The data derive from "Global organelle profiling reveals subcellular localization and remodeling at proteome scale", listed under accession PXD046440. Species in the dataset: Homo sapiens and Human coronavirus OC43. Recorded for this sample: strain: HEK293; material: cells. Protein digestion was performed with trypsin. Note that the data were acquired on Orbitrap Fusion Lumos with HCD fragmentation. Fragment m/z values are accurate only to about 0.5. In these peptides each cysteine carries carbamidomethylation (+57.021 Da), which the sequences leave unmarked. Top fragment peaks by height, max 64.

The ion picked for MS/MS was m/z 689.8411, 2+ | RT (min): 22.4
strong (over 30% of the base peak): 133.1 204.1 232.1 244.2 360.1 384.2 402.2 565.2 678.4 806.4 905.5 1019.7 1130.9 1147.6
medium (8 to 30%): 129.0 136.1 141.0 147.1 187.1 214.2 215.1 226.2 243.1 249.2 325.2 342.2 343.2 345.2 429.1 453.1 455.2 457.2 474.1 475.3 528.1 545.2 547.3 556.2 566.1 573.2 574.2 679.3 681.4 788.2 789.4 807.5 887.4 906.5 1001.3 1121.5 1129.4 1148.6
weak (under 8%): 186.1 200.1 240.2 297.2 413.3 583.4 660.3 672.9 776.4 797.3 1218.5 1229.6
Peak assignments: 129.0 [y1-H2O], 133.1 [a1], 136.1 [Y immonium], 147.1 [y1], 204.1 [a2], 214.2 [b2-H2O], 226.2 [y2-H2O], 232.1 [b2], 244.2 [y2], 342.2 [b3-H2O], 345.2 [y3], 360.1 [b3], 384.2 [y4-H2O], 402.2 [y4], 457.2 [b4-NH3], 474.1 [b4], 545.2 [a5], 547.3 [y5-H2O], 556.2 [b5-NH3], 565.2 [y5], 566.1 [y5 13C], 573.2 [b5], 574.2 [b5 13C], 660.3 [y6-H2O], 678.4 [y6], 679.3 [y6 13C], 789.4 [y7-NH3], 797.3 [b7-NH3], 806.4 [y7], 807.5 [y7 13C], 905.5 [y8], 906.5 [y8 13C], 1019.7 [y9], 1147.6 [y10], 1148.6 [y10 13C], 1218.5 [y11]
Suggested sequence: CAQNVQLYGTPK 99%
Elemental formula: C59H95N17O19S
Precursor mass error: -2.5 ppm
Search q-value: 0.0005
Source protein: Protein FAM76A (FAM76A, Q8TAV0)
Residues: 58-69
Measured neutral mass: 1377.668 Da